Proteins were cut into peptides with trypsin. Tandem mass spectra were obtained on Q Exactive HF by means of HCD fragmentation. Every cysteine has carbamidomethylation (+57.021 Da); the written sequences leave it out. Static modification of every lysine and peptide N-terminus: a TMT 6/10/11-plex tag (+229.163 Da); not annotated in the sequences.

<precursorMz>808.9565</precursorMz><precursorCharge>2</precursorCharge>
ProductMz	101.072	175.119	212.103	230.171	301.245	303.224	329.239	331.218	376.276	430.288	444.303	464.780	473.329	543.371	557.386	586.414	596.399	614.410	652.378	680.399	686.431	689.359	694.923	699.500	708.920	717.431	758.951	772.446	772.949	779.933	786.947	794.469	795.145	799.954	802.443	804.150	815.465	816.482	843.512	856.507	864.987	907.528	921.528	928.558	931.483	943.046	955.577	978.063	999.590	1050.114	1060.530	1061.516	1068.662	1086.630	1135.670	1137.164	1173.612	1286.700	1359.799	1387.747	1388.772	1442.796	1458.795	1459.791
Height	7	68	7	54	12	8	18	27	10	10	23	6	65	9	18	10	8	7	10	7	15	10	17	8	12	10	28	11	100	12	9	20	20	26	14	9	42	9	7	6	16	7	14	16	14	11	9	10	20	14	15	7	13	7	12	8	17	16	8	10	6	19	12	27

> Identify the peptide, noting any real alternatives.
TLLEELASQLDR, very strong, 99%

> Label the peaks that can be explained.
Imm-Q at 101.072, y1 at 175.119, intact tag at 230.171, a1 at 303.224, b1 at 331.218, b2 at 444.303, b3 at 557.386, b4 at 686.431, y6 at 689.359, precursor-H2O 2+ at 799.954, y7 at 802.443, b5 at 815.465, b6 at 928.558, y8 at 931.483, b7 at 999.590, y9 at 1060.530, b8 at 1086.630, y10 at 1173.612, y11 at 1286.700, b11 at 1442.796